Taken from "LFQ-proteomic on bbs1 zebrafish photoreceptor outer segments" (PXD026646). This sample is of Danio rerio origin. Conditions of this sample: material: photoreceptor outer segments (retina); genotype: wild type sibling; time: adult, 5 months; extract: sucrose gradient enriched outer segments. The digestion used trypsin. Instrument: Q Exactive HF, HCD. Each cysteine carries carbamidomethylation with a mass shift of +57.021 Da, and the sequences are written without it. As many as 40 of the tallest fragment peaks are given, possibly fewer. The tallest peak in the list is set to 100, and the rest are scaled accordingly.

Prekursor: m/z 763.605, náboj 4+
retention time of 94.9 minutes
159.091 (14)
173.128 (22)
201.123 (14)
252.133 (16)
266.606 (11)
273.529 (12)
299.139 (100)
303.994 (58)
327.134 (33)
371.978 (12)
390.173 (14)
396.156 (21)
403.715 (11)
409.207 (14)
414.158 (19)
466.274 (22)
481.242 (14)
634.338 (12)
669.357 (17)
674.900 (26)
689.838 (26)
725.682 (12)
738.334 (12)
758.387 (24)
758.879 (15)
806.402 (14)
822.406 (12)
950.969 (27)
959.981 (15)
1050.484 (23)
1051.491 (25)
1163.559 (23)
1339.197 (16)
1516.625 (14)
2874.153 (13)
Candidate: YYSLTEM[Oxidation]TEQEQQQLIDEHFLFDK, probability 90%
Modified residues: oxidation on M7 | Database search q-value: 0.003 | Protein's organism: Danio rerio | Residues the ladder does not order: L4-L15, D17-E18, F20-L21, F22-K24
Marked peaks: y3 at 409.207, y5 at 669.357, y6^2 at 403.715, y8 at 1050.484, y9 at 1163.559, b2 at 327.134, b3 at 414.158, y12-NH3^2 at 758.387, y13-NH3^2 at 822.406, y15-NH3^2 at 950.969, b3-H2O at 396.156, a2 at 299.139, internal-SL-CO at 173.128, internal-SL at 201.123, y8 M+1 at 1051.491